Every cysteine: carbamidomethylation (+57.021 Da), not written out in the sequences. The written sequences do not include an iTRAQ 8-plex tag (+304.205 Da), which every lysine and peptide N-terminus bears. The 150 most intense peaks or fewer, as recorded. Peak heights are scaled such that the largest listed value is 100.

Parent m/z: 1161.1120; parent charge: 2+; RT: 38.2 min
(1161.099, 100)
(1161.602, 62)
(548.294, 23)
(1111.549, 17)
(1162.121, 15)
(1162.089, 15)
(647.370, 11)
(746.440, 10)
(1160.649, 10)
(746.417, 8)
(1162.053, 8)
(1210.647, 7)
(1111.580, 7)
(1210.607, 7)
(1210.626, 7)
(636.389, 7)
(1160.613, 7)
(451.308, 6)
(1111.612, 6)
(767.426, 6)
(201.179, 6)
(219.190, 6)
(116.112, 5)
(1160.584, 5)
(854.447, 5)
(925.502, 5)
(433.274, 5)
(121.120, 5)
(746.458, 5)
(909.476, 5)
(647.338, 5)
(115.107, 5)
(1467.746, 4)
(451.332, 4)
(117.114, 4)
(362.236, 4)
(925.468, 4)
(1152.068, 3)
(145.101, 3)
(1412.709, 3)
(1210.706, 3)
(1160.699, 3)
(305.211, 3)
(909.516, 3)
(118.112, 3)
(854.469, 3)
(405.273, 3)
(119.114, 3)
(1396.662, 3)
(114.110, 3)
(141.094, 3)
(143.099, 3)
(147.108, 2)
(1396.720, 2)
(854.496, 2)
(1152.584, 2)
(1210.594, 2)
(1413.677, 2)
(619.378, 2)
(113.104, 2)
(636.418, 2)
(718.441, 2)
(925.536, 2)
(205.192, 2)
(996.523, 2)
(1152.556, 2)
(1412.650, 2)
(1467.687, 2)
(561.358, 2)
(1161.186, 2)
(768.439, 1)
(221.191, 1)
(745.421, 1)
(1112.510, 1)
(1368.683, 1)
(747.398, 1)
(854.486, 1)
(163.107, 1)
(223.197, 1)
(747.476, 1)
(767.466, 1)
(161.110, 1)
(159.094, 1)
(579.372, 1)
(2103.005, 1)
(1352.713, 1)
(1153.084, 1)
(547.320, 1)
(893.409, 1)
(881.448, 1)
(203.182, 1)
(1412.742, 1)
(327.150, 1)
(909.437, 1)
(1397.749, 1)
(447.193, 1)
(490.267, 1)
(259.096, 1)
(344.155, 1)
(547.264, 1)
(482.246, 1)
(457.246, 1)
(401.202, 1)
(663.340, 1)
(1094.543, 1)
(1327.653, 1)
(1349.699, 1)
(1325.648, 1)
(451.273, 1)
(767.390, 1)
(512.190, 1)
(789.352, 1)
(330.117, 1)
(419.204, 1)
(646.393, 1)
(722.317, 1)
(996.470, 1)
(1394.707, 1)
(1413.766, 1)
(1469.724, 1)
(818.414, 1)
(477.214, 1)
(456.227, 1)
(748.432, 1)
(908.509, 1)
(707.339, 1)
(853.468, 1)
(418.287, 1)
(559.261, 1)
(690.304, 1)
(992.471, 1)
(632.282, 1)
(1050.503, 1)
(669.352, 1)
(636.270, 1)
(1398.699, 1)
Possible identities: {"GADVVYSDVWASMGQK": "99%"}
Precursor error: +4.8 ppm | Explained intensity: 60% | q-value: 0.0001 | Source protein: ornithine carbamoyltransferase (Ahy_B06g086135, A0A444YWV9) | Protein positions: 349-364 | Organism: Arachis hypogaea | Residues whose order the peaks leave open: none
Interpreted peaks: 113.104 [tag reporter]; 114.110 [tag reporter]; 115.107 [tag reporter]; 116.112 [tag reporter]; 117.114 [tag reporter]; 118.112 [tag reporter]; 119.114 [tag reporter]; 121.120 [tag reporter]; 159.094 [W immonium]; 305.211 [tag ion]; 362.236 [b1]; 405.273 [a2]; 433.274 [b2]; 451.308 [y1]; 548.294 [b3]; 579.372 [y2]; 619.378 [y3-NH3]; 636.389 [y3]; 647.370 [b4]; 663.340 [y9 2+]; 718.441 [a5]; 746.440 [b5]; 767.426 [y4]; 854.469 [y5]; 909.516 [b6]; 925.502 [y6]; 996.523 [b7]; 1094.543 [y7-NH3]; 1111.549 [b8]; 1111.580 [y7]; 1152.584 [prec-NH3 2+]; 1153.084 [prec-NH3 2+ isotope]; 1161.099 [prec 2+]; 1161.602 [prec 2+ isotope]; 1210.626 [b9]; 1210.647 [y8]; 1394.707 [y10-H2O]; 1396.720 [b10]; 1412.709 [y10]; 1467.746 [b11]

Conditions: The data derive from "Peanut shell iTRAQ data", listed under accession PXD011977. Organism: Arachis hypogaea. Recorded for this sample: run type: fraction series; material: shell; extract: high-pH reversed-phase peptide fraction; itraq channels: mixed treatment conditions. The protease here was trypsin. Note that the instrument was TripleTOF 5600.